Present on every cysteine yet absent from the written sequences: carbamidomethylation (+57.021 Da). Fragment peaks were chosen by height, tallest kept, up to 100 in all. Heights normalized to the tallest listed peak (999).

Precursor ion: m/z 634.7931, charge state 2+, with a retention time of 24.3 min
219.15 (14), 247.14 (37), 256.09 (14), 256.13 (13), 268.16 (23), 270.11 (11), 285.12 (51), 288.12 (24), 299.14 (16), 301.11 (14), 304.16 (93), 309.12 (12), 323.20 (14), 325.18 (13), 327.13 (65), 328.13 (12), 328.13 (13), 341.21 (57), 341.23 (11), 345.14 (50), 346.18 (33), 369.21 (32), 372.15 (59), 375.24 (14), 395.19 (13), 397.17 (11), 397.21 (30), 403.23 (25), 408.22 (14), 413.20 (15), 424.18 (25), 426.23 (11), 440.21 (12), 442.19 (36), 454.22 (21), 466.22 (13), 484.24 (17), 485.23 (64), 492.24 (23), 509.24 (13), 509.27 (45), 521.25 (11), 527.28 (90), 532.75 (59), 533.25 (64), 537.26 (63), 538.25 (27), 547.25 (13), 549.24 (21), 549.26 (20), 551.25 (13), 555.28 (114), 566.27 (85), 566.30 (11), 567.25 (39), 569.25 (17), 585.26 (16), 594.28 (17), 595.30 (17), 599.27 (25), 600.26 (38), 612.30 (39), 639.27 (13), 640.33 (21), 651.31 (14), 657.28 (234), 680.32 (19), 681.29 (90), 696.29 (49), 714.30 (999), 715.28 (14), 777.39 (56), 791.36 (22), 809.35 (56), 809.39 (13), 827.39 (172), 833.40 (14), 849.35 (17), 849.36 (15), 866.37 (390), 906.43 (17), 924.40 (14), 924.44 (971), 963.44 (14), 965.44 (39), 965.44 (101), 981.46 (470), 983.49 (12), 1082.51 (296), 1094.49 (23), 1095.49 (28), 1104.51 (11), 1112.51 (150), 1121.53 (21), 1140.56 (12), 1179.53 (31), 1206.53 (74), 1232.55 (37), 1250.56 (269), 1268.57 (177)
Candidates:
1. ADTGPIGGDLSHE	almost certain
Chemical formula: C52H81N15O22; Mass error: +2.8 ppm; Protein: Proline--tRNA ligase (proS, B8GWT1); Protein positions: 197-209; Taxon: Caulobacter vibrioides; Precursor neutral mass: 1267.572 Da; Specificity: one end was not made by the enzyme; Residues the ladder does not order: none
Marked peaks:
256.13 → internal-TGP
268.16 → internal-GPI
270.11 → b3-H2O
285.12 → y2
288.12 → b3
325.18 → internal-GPIG
327.13 → b4-H2O
345.14 → b4
369.21 → internal-TGPI
372.15 → y3
424.18 → b5-H2O
440.21 → internal-PIGGD
442.19 → b5
485.23 → y4
527.28 → a6
532.75 → y11-H2O^2
533.25 → y11-H2O^2+i
537.26 → b6-H2O
555.28 → b6
594.28 → b7-H2O
599.27 → y12^2
600.26 → y5
612.30 → b7
639.27 → y6-H2O
651.31 → b8-H2O
657.28 → y6
696.29 → y7-H2O
714.30 → y7
809.39 → y8-H2O
827.39 → y8
906.43 → y9-H2O
924.44 → y9
963.44 → y10-H2O
981.46 → y10
1082.51 → y11
1121.53 → b12
1179.53 → y12-H2O
1268.57 → prec

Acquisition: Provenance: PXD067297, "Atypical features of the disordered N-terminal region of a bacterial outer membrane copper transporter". The biological material was derived from Caulobacter vibrioides NA1000. Protease used: trypsin. Run on timsTOF Pro.